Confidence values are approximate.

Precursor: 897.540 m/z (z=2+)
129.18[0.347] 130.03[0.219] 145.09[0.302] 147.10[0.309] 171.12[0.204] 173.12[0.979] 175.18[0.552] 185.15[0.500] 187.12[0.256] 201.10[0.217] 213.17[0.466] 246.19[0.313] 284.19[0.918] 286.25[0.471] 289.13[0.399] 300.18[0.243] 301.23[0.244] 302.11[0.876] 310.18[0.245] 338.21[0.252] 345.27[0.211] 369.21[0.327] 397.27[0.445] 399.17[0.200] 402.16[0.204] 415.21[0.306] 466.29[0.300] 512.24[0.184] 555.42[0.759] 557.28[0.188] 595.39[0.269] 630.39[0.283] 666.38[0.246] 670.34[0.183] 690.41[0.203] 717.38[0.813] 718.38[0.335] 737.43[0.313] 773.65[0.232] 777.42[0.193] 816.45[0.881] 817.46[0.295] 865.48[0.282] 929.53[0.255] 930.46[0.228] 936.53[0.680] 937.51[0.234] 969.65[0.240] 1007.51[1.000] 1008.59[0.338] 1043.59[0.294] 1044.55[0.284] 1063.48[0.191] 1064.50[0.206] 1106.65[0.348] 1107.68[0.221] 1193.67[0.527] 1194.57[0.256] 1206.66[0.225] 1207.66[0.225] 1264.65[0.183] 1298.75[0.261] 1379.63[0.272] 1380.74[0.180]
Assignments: 147.10 y1, 246.19 y2, 345.27 y3, 555.42 y5, 670.34 y6, 969.65 y9, 1298.75 y12, 213.17 b2, 284.19 b3, 397.27 b4, 129.18 y1-H2O, 690.41 y13-H2O^2+, 1106.65 b11-H2O, 185.15 a2
Candidate peptides:
#1 LVALVDTLGNKDPIVVK, 99%
Modifications: none | Formula: C82H144N20O24 | Explained intensity: 24% | Cleavages seen: 10 of 16 | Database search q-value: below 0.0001 | From protein: 3-hydroxybutyryl-CoA dehydrogenase (MSMEG_4115, A0QZQ9) | Taxon: Mycolicibacterium smegmatis | Residues the ladder does not order: L1-V2, D6-L8, G9-K11, P13-I14

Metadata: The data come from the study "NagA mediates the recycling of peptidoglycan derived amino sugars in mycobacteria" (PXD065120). The sample material stems from Mycolicibacterium smegmatis. Sample conditions: material: whole cells; medium: Middlebrook 7H9; time: mid-exponential phase (OD600 0.8); genotype: wild type. Proteolysis was carried out with trypsin. Measurements were performed with Orbitrap Fusion as the instrument. The fragment scans are low resolution (about ±0.5 m/z).